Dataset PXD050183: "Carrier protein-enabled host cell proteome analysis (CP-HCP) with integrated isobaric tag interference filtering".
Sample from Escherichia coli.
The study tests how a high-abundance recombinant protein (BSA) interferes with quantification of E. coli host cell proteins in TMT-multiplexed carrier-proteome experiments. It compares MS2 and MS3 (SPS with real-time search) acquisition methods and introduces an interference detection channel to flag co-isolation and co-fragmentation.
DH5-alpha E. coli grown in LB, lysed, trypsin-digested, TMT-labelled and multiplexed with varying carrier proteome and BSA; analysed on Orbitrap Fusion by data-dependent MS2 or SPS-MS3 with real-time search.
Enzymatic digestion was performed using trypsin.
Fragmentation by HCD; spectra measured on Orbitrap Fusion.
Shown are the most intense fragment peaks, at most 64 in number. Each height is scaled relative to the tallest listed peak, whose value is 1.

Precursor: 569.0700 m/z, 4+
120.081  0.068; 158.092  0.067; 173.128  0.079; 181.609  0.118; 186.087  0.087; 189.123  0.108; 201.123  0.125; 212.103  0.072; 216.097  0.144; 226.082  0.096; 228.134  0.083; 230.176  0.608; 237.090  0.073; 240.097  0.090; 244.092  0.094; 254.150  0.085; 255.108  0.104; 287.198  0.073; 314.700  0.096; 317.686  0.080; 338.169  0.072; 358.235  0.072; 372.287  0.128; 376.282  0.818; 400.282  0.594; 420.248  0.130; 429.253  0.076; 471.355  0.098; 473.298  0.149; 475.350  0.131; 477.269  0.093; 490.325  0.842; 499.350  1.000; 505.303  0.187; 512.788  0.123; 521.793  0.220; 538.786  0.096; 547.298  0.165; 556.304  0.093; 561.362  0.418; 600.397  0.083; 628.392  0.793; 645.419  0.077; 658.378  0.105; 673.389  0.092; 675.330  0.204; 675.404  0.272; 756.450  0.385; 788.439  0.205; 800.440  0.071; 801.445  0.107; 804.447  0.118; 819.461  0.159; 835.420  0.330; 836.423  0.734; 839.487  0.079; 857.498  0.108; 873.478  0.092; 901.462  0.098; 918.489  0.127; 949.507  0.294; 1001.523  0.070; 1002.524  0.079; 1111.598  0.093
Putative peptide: (+229.16)-GLVEQTNASLLNENANK(+229.16) [99%]
Theoretical neutral mass: 2272.2429 Da
Cleavages seen: 12 of 16
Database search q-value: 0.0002
From protein: Anaerobic ribonucleoside-triphosphate reductase (nrdD, P28903)
Measured neutral mass: 2272.251 Da
Residues whose order the peaks leave open: N7-L11
Annotated peaks: [(158.092, "internal NA-CO"), (173.128, "internal SL-CO"), (186.087, "internal NA"), (201.123, "internal SL"), (228.134, "internal LN"), (287.198, "b1+"), (372.287, "a2+"), (376.282, "y1+"), (400.282, "b2+"), (471.355, "a3+"), (473.298, "y2-NH3+"), (490.325, "y2+"), (499.350, "b3+"), (561.362, "y3+"), (600.397, "a4+"), (628.392, "b4+"), (658.378, "y4-NH3+"), (675.404, "y4+"), (756.450, "b5+"), (804.447, "y5+"), (839.487, "b6-H2O+"), (857.498, "b6+"), (901.462, "y6-NH3+"), (918.489, "y6+"), (1111.598, "b9-H2O+")]